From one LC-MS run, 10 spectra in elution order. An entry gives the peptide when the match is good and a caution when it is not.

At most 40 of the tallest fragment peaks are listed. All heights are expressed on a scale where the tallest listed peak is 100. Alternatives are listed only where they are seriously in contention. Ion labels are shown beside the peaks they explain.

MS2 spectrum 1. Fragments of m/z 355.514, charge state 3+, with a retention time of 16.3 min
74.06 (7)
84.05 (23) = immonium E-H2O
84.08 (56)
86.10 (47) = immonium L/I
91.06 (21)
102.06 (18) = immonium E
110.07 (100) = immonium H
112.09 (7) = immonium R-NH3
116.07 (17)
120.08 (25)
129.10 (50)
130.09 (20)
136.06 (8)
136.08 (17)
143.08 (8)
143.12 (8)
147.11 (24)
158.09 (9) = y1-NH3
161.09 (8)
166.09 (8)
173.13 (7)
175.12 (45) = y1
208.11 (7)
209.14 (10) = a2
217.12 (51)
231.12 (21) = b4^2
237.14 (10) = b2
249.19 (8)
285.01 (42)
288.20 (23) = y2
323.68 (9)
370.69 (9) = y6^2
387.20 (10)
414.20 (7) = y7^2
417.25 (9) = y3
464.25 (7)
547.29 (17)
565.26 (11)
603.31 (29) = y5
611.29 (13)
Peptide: HVSHGEELR with an M+1 precursor (confidence 0.99)
Matched intensity: 44% | Cleavages seen: 6 of 8 | From protein: Podocalyxin-like protein 2 (Podxl2, Q8CAE9) | Precursor neutral mass: 1063.520 Da (M+1 peak)

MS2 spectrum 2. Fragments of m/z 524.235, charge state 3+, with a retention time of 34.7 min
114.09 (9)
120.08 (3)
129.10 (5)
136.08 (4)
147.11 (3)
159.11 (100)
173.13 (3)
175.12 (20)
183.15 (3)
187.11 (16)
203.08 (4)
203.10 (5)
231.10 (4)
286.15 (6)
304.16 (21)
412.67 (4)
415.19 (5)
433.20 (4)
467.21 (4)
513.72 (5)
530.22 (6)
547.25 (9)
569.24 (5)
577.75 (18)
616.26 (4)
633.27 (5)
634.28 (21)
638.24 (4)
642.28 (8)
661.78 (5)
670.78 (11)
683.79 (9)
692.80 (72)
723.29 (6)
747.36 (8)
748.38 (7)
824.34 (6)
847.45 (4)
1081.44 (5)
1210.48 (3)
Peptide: unknown
Precursor neutral mass: 1569.683 Da

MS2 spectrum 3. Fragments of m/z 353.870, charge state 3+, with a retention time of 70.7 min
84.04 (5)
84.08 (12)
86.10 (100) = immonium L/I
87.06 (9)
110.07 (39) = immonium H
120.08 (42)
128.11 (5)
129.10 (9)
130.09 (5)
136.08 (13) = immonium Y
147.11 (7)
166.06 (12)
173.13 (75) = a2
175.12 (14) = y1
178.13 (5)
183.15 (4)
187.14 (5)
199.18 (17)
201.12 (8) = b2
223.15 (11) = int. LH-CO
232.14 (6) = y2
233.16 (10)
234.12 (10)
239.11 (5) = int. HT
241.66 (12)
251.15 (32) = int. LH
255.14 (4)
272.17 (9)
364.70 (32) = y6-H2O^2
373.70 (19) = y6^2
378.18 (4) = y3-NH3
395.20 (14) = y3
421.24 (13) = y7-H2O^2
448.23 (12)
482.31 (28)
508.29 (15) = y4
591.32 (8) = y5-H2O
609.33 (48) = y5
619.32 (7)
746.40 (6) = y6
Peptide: SLLHTLYGR (confidence 0.99)
Matched intensity: 67% | Cleavages seen: 7 of 8 | From protein: Succinate dehydrogenase [ubiquinone] flavoprotein subunit, mitochondrial (Sdha, Q8K2B3) | Precursor neutral mass: 1058.588 Da | Specificity: one end was not made by the enzyme

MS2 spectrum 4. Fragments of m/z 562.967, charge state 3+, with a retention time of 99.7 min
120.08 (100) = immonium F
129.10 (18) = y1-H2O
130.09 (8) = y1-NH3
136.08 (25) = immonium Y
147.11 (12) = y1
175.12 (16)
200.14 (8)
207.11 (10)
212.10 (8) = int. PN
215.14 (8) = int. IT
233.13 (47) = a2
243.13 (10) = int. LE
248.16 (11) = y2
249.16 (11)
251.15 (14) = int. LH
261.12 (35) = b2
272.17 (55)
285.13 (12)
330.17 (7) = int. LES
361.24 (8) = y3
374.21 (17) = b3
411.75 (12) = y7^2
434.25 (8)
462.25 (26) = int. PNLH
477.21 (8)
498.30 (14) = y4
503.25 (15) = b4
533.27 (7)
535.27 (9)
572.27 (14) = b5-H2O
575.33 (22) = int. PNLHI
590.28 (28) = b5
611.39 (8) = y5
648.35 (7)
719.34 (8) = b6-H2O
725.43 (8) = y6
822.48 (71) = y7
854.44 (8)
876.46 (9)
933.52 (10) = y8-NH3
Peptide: PYLESFQPNLHITK (confidence 0.99)
Matched intensity: 77% | Cleavages seen: 11 of 13 | From protein: Reticulon-4 (Rtn4, Q99P72) | Precursor neutral mass: 1685.879 Da

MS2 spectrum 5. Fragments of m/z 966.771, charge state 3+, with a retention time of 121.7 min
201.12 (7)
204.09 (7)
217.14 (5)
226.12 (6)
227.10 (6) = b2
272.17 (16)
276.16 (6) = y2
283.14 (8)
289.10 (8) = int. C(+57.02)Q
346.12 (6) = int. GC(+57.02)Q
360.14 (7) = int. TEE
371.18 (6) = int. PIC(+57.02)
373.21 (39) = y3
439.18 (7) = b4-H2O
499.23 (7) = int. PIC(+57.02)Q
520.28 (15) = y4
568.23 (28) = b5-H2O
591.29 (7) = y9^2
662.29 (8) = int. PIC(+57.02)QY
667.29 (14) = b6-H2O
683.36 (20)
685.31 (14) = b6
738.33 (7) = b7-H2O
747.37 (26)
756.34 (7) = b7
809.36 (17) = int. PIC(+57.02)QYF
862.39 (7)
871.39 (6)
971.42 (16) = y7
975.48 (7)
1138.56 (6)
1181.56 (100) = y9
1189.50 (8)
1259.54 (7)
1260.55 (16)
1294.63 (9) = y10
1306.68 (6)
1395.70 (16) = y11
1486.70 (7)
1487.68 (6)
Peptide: EPTEEVAGGSEGC(+57.02)QATLPIC(+57.02)QYFPEK with an M+1 precursor (confidence 0.90)
Matched intensity: 67% | Cleavages seen: 10 of 25 | From protein: Guanylate cyclase soluble subunit alpha-1 (Gucy1a1, Q9ERL9) | Precursor neutral mass: 2897.291 Da (M+1 peak)

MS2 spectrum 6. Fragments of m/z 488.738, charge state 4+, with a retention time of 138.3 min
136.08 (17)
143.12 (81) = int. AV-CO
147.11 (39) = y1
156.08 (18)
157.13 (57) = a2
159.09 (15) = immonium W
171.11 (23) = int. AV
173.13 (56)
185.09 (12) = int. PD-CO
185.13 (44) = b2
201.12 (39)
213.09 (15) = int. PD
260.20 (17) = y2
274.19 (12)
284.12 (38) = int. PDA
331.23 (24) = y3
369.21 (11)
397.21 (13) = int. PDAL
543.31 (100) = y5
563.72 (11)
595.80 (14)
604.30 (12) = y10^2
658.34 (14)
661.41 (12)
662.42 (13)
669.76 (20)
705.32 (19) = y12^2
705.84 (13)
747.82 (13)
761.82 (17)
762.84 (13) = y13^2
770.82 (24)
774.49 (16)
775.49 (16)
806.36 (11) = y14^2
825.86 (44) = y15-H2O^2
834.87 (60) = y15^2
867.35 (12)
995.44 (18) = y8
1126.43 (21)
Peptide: IAVGSDSDLVIWDPDALK plus a calcium ion in place of two protons (+37.947 Da), site not determined (confidence 0.90)
From protein: Dihydropyrimidinase-related protein 3 (Dpysl3, Q62188) | Precursor neutral mass: 1950.923 Da

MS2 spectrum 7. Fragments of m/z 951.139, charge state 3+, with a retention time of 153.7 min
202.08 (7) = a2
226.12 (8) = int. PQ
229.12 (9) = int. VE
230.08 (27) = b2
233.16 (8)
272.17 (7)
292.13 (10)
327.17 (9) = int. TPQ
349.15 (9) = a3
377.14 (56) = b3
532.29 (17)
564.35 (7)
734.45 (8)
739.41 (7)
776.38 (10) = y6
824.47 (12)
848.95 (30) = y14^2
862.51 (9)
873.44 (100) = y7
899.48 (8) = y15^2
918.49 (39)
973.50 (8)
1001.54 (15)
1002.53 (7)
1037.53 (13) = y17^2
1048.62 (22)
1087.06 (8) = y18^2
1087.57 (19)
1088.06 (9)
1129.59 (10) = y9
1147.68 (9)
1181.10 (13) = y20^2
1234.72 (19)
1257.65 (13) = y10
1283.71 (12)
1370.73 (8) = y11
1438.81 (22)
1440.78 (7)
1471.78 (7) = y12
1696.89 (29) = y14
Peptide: NDFLGMVEFTPQTLQQKPPNGWFR with an M+1 precursor (confidence 0.99)
Matched intensity: 58% | Cleavages seen: 13 of 23 | From protein: RasGAP-activating-like protein 1 (Rasal1, Q9Z268) | Precursor neutral mass: 2850.395 Da (M+1 peak)

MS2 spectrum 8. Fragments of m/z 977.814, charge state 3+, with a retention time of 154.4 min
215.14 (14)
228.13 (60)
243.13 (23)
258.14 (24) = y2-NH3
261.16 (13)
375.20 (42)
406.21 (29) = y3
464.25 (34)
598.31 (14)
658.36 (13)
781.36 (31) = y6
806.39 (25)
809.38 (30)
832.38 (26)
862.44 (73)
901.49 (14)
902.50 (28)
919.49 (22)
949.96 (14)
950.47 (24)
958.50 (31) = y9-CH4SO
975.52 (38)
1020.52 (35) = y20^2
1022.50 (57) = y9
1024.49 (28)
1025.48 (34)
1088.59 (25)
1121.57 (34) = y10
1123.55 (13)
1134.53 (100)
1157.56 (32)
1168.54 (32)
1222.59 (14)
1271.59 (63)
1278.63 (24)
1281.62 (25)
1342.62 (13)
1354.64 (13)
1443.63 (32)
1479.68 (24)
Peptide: SVSDGQESTPPTPAPTSGIVGALM(+15.99)EVMQK with an M+1 precursor (confidence 0.60)
Precursor neutral mass: 2930.420 Da (M+1 peak)

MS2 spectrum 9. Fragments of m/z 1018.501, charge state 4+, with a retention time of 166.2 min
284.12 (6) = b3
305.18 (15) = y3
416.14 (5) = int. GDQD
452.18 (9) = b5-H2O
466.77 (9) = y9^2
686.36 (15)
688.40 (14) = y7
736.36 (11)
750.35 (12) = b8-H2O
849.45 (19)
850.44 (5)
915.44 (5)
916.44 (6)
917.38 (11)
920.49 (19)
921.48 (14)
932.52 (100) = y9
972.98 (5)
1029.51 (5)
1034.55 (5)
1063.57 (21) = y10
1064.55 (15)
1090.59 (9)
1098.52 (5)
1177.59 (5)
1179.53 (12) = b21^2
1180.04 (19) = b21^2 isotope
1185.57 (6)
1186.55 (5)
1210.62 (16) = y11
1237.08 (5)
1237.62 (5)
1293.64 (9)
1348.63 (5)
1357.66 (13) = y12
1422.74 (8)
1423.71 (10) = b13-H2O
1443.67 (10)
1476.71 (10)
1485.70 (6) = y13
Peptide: EGPEGANLFIYHLPQEFGDQDILQM(+15.99)FMPFGNVISAK with an M+2 precursor (confidence 0.85)
Matched intensity: 55% | Cleavages seen: 9 of 35 | From protein: CUGBP Elav-like family member 2 (Celf2, Q9Z0H4) | Precursor neutral mass: 4069.975 Da (M+2 peak)

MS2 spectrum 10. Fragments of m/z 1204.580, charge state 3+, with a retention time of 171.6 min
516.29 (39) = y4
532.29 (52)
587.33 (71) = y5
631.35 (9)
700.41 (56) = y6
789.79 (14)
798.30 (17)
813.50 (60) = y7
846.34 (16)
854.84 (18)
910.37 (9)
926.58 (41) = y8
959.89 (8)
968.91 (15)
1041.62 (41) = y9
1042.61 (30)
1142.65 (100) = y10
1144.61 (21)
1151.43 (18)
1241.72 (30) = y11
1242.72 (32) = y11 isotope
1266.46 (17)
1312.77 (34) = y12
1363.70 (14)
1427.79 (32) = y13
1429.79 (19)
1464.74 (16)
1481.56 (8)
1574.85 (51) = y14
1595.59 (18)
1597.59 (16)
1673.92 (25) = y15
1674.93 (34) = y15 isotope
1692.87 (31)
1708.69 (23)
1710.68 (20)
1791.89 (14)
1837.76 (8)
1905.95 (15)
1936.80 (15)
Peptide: IYC(+57.02)HM(+15.99)TC(+57.02)ATDTNNIQVVFDAVTDIIIANNLR (confidence 0.90)
Matched intensity: 58% | Cleavages seen: 12 of 30 | From protein: Guanine nucleotide-binding protein G(o) subunit alpha (Gnao1, P18872) | Precursor neutral mass: 3610.718 Da | Specificity: one end was not made by the enzyme

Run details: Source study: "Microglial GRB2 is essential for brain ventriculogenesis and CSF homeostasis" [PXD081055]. The material is from Mus musculus. Sample conditions: material: whole brain; genotype: wild type (Grb2 fl/fl control). Protease for the digest: trypsin. The measurements used Q Exactive Plus as the mass spectrometer and HCD for fragmentation.